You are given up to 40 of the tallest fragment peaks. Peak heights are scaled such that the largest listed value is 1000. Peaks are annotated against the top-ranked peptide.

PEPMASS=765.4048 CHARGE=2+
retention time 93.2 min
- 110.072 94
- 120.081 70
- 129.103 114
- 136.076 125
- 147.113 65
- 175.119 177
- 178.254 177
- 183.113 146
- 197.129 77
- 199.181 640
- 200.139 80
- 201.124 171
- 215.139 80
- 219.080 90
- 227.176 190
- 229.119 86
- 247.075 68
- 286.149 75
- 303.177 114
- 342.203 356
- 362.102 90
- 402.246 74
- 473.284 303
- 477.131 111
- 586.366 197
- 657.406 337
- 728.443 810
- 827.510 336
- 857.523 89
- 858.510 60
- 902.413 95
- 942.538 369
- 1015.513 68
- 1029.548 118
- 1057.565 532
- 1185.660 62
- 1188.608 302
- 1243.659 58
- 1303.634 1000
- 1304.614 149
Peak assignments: 175.119 is y1+ +R; 303.177 is y2+ +Q; 402.246 is y3+ +V; 473.284 is y4+ +A; 586.366 is y5+ +I; 657.406 is y6+ +A; 728.443 is y7+ +A; 827.510 is y8+ +V; 942.538 is y9+ +D; 1057.565 is y10+ +D; 1188.608 is y11+ +M; 1303.634 is y12+ +D; 227.176 is b2+ +LI; 342.203 is b3+ +D; 286.149 is y2-NH3+; 199.181 is a2+; 201.124 is int. ID-CO; 219.080 is int. DM-CO; 229.119 is int. ID; 247.075 is int. DM; 362.102 is int. DMD; 477.131 is int. DMDD
Plausible peptides: {"LIDMDDVAAIAVQR": "99%"}
Modifications: none
Calculated mass: 1528.7919 Da
Matched intensity: 79%
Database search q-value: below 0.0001
Measured neutral mass: 1528.795 Da

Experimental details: Sampled organism(s): Moorella thermoacetica ATCC 39073. Sample conditions: strain: ATCC 39073. Proteins were proteolysed with trypsin. Instrument and fragmentation method: Orbitrap Fusion Lumos, HCD.